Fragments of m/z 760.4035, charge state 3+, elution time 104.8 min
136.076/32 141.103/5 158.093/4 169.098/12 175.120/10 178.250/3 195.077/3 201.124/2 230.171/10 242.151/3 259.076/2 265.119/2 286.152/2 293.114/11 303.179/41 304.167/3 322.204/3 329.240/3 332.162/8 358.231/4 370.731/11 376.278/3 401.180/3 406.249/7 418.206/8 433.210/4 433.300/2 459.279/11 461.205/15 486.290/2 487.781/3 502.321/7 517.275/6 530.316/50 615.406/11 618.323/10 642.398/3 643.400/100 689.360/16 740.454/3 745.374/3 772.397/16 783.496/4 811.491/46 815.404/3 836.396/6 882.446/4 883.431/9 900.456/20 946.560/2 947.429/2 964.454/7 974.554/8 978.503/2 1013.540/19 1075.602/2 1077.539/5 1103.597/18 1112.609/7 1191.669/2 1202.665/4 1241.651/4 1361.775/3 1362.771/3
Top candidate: (tmt)-GATALPAYEVLQM(ox)ATVDGAR (confidence 0.99)
Modified residues: a TMT 6/10/11-plex tag on the N-terminus and oxidation on M13
Chemical formula: C96[13C]4H164N25[15N]O32S
Intensity explained: 87%
Cleavages seen: 17 of 19
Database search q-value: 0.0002
Source protein: 5-methylthioadenosine/S-adenosylhomocysteine deaminase (mtaD, B8FRL9)
Location: 326-345
Taxon: Desulfitobacterium hafniense
Order not fixed by the main ion series: G1-A2, G18-A19
Labelled peaks:
136.076/32[imm(Y)] 141.103/5[internal PA-28] 158.093/4[y1-17] 169.098/12[internal PA] 175.120/10[y1] 178.250/3[?] 195.077/3[?] 201.124/2[internal TV] 230.171/10[tag ion] 242.151/3[internal LQ] 259.076/2[?] 265.119/2[internal YE-28] 286.152/2[y3-17] 293.114/11[internal YE] 303.179/41[y3] 304.167/3[?] 322.204/3[?] 329.240/3[?] 332.162/8[internal PAY] 358.231/4[b2] 370.731/11[?] 376.278/3[?] 401.180/3[y4-17] 406.249/7[?] 418.206/8[y4] 433.210/4[?] 433.300/2[?] 459.279/11[b3] 461.205/15[internal PAYE] 486.290/2[?] 487.781/3[?] 502.321/7[a4] 517.275/6[y5] 530.316/50[b4] 615.406/11[a5] 618.323/10[y6] 642.398/3[?] 643.400/100[b5] 689.360/16[y7] 740.454/3[b6] 745.374/3[?] 772.397/16[y8-64] 783.496/4[a7] 811.491/46[b7] 815.404/3[?] 836.396/6[y8] 882.446/4[?] 883.431/9[?] 900.456/20[y9-64] 946.560/2[a8] 947.429/2[y9-17] 964.454/7[y9] 974.554/8[b8] 978.503/2[?] 1013.540/19[y10-64] 1075.602/2[a9] 1077.539/5[y10] 1103.597/18[b9] 1112.609/7[y11-64] 1191.669/2[?] 1202.665/4[b10] 1241.651/4[y12-64] 1361.775/3[?] 1362.771/3[?]

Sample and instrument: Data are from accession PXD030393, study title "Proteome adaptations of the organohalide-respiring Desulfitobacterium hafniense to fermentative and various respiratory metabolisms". Species sampled: Desulfitobacterium hafniense DCB-2. Experimental condition: strain: DCB-2; material: cells; extract: OFF-Gel peptide fraction; fraction: 02. Digestion enzyme: trypsin. Tandem mass spectra were obtained on Orbitrap Fusion Lumos by means of HCD fragmentation.